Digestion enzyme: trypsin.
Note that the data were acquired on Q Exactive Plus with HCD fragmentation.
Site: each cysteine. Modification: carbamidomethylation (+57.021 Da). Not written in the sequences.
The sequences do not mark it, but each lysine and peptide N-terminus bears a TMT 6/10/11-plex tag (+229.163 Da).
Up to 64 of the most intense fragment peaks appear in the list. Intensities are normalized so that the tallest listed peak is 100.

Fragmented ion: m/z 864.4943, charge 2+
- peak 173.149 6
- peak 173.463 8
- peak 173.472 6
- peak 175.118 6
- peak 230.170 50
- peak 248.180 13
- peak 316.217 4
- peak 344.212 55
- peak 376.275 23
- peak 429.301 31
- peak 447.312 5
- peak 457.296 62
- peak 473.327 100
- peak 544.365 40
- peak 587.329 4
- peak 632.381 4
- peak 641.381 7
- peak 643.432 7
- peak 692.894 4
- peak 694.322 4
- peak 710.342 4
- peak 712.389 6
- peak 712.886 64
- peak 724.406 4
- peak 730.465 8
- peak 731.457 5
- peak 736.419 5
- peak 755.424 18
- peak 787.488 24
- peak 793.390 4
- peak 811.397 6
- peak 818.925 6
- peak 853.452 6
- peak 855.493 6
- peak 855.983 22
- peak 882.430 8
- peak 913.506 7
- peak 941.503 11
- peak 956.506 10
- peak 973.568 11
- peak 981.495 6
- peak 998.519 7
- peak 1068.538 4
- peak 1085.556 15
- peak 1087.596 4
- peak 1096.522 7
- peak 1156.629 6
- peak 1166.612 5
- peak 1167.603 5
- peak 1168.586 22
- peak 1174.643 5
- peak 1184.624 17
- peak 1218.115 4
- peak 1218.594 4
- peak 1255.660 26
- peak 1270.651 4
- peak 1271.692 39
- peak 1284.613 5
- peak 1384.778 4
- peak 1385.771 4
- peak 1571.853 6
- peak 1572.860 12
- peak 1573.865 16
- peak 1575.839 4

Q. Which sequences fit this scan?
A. NLPSNWGSVAPK
Chance of being right: 99%

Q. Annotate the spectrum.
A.
230.170 → whole tag
316.217 → a1
344.212 → b1
376.275 → y1
429.301 → a2
457.296 → b2
473.327 → y2
544.365 → y3
641.381 → b4
643.432 → y4
692.894 → y11^2
730.465 → y5
755.424 → b5
787.488 → y6
855.493 → prec-H2O^2
855.983 → prec-NH3^2
913.506 → a6
941.503 → b6
973.568 → y7
981.495 → b7-NH3
998.519 → b7
1068.538 → b8-NH3
1085.556 → b8
1156.629 → y9-H2O
1166.612 → b9-H2O
1167.603 → b9-NH3
1174.643 → y9
1184.624 → b9
1255.660 → b10
1271.692 → y10
1384.778 → y11
1385.771 → y11 isotope

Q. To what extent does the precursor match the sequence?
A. Using the theoretical m/z of 864.4959, one obtains an error of -1.8 ppm.